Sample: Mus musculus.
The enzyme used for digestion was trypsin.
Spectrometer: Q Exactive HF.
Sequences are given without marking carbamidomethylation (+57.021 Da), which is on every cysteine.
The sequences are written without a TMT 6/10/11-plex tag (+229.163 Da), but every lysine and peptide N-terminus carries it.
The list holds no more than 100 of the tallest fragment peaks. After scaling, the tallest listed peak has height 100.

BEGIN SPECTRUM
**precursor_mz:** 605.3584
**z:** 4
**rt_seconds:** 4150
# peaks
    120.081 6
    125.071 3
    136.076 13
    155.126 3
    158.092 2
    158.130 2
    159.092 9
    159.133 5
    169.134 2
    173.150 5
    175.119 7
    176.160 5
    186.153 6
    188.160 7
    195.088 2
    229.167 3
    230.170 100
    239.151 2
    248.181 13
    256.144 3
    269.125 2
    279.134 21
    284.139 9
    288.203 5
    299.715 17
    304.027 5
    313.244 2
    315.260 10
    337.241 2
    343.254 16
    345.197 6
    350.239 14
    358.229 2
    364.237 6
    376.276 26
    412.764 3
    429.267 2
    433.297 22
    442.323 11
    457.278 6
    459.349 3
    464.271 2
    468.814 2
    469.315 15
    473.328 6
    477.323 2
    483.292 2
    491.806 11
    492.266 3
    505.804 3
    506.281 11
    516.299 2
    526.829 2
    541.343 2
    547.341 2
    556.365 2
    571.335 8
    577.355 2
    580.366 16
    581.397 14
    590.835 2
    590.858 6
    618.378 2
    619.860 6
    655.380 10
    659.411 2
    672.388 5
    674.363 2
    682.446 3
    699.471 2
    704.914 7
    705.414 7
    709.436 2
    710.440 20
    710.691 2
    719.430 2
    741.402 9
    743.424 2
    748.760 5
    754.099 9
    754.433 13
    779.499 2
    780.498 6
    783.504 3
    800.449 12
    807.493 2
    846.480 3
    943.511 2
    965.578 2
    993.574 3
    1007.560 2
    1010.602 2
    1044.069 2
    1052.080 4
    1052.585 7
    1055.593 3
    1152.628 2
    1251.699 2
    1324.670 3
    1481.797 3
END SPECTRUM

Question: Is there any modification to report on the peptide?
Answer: No.

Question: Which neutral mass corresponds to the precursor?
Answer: The neutral mass is 2417.404 Da, from (m/z − 1.00728) × 4.

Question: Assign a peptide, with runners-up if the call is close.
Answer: IVREPWVEQDKFGK
Probability: 0.99
Not ruled out: none in contention

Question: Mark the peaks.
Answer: 230.17: cleaved tag | 376.28: y1 | 433.30: y2 | 710.44: b4-NH3 | 299.72: b3(2+) | 580.37: y3 | 343.25: b1 | 469.32: y4(2+) | 581.40: b3-NH3 | 442.32: b2 | 655.38: y7(2+) | 315.26: a1 | 741.40: b10(2+) | 159.09: imm(W) | 705.41: y8(2+) 13C | 704.91: y8(2+) | 120.08: imm(F) | 590.86: y6(2+) | 364.24: b4(2+) | 619.86: b8(2+) | 505.80: b6(2+) | 412.76: b5(2+) | 846.48: y10(2+) | 1481.80: b10 | 993.57: b12(2+) | 526.83: y5(2+) | 807.49: b5-NH3 | 1010.60: b6